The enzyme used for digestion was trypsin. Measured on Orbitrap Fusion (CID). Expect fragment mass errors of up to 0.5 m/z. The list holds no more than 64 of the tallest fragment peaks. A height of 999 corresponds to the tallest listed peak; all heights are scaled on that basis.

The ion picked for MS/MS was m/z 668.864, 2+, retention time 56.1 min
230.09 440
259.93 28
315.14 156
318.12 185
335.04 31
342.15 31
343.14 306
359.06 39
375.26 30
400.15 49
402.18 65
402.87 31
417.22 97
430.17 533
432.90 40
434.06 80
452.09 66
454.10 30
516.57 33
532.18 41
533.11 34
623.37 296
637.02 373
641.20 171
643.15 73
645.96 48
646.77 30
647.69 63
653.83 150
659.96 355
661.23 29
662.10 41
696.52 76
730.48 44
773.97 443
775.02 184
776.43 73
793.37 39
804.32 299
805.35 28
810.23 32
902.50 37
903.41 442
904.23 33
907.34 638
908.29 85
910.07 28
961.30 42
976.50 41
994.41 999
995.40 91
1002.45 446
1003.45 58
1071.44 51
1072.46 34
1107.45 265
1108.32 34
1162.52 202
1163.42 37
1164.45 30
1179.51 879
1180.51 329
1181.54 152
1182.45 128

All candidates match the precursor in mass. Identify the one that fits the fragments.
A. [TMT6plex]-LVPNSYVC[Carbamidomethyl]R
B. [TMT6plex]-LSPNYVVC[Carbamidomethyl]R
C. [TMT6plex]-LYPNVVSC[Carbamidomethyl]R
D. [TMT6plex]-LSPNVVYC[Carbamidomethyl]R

B, peptide [TMT6plex]-LSPNYVVC[Carbamidomethyl]R. A count of matched b and y ions gives 9 for A, 15 for B, 5 for C and 11 for D.

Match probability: 99%
Identified fragments: 315.14 -> a1, 318.12 -> y2-NH3, 335.04 -> y2, 343.14 -> b1, 402.18 -> a2, 430.17 -> b2, 434.06 -> y3, 454.10 -> y7++, 623.37 -> b4-H2O, 641.20 -> b4, 659.96 -> p-H2O++, 776.43 -> a5, 793.37 -> y6-NH3, 804.32 -> b5, 805.35 -> b5 M+1, 810.23 -> y6, 903.41 -> b6, 904.23 -> b6 M+1, 907.34 -> y7, 908.29 -> y7 M+1, 994.41 -> y8, 995.40 -> y8 M+1, 1002.45 -> b7, 1003.45 -> b7 M+1, 1162.52 -> b8, 1163.42 -> b8 M+1